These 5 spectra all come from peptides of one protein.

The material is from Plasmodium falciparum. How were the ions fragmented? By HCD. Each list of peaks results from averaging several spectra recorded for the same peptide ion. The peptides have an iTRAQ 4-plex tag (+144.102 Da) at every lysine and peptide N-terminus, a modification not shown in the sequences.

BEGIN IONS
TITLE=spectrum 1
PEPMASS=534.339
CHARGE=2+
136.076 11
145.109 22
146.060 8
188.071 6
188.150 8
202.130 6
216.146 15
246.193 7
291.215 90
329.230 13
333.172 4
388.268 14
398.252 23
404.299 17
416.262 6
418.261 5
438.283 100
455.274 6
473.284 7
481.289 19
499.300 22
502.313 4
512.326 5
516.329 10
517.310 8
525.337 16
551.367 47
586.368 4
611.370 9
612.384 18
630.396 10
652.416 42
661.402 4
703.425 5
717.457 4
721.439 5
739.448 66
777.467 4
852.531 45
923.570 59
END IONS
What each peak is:
y1 +K 291.215
y2 +F 438.283
y3 +L 551.367
y4 +T 652.416
y5 +S 739.448
y6 +L 852.531
b1 +A 216.146
b2 +L 329.230
b3 +S 416.262
b4 +T 517.310
b5 +L 630.396
b6 +F 777.467
y5-H2O 721.439
y6-NH3++ 418.261
b3-H2O 398.252
b4-H2O 499.300
b5-H2O 612.384
a1 188.150
a3 388.268
parent-H2O++ 525.337
cleaved tag 145.109
Possible identities:
1) ALSTLFK - 0.99

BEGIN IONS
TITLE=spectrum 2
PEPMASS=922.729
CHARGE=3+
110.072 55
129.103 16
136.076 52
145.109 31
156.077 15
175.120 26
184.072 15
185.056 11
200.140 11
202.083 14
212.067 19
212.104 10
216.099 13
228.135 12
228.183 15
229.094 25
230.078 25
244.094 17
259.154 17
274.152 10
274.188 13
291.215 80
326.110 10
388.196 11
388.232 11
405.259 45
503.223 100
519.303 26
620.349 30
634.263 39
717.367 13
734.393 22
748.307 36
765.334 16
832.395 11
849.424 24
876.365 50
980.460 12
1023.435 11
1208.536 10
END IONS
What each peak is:
y1 +K 291.215
y2 +N 405.259
y3 +N 519.303
y4 +T 620.349
y5 +N 734.393
y6 +D 849.424
y7 +M 980.460
y9 +NN 1208.536
b1 +E 274.152
b2 +N 388.196
b3 +D 503.223
b4 +M 634.263
b5 +N 748.307
b6 +Q 876.365
b7 +F 1023.435
y1-NH3 274.188
y2-NH3 388.232
y5-NH3 717.367
y6-NH3 832.395
NS-H2O internal 184.072
NS internal 202.083
NT internal 216.099
NN internal 229.094
ND internal 230.078
Imm-Y 136.076
cleaved tag 145.109
Possible identities:
1) ENDMNQFGNSNYNNMDNTNNK - 0.99

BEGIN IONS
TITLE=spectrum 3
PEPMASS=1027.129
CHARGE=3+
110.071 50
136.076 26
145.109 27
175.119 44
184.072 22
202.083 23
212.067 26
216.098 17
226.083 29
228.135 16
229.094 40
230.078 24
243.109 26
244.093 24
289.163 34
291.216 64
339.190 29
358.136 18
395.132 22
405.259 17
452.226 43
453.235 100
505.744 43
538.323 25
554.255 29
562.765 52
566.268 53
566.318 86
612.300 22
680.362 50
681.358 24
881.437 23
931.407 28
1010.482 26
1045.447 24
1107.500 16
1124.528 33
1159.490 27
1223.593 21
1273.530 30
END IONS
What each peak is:
y1 +R 175.119
y2 +N 289.163
y3 +Y 452.226
y4 +N 566.268
b2 +GH 339.190
b3 +N 453.235
b4 +I 566.318
b5 +N 680.362
b7 +SN 881.437
b8 +E 1010.482
b8++ 505.744
b9 +N 1124.528
b9++ 562.765
b10 +V 1223.593
b10++ 612.300
b9-NH3 1107.500
b9-NH3++ 554.255
a4 538.323
NS-H2O internal 184.072
NS internal 202.083
NE-CO internal 216.098
NE-H2O internal 226.083
NI internal 228.135
NN internal 229.094
ND internal 230.078
NQ internal 243.109
NE internal 244.093
NEN internal 358.136
Imm-H 110.071
Imm-Y 136.076
cleaved tag 145.109
b5 isotope 681.358
Possible identities:
1) GHNINSNENVNQNDLNNNSNYNYNR - 0.99

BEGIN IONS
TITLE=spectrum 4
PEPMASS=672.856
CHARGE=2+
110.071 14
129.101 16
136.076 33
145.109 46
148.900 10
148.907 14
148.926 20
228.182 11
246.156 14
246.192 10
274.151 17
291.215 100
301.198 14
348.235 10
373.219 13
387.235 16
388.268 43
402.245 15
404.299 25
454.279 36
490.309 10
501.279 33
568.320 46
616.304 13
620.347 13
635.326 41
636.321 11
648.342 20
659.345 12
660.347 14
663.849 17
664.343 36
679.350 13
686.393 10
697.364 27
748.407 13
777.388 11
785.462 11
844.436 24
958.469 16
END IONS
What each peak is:
y1 +K 291.215
y2 +Y 454.279
y3 +N 568.320
y4 +E 697.364
y5 +F 844.436
y6 +N 958.469
b1 +E 274.151
b2 +I 387.235
b3 +N 501.279
b4 +F 648.342
b5 +E 777.388
y4-H2O 679.350
a1 246.156
a4 620.347
parent-H2O++ 663.849
parent-NH3++ 664.343
Imm-Y 136.076
cleaved tag 145.109
Possible identities:
1) EINFENYK - 0.99

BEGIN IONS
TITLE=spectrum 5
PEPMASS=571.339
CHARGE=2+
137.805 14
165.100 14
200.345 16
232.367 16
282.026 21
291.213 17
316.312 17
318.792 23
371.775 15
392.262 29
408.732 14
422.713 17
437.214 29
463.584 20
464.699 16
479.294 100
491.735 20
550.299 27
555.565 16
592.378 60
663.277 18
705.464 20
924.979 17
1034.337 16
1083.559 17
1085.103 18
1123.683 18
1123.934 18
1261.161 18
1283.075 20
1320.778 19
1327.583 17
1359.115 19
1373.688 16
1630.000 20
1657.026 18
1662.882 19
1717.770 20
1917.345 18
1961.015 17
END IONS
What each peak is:
y1 +K 291.213
y2 +T 392.262
y3 +S 479.294
y4 +L 592.378
y5 +I 705.464
b2 +EY 437.214
b3 +I 550.299
Possible identities:
1) EYILSTK - 0.99

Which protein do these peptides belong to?
Protein DOP1 homolog PFC0245c (PFC0245c, O97239).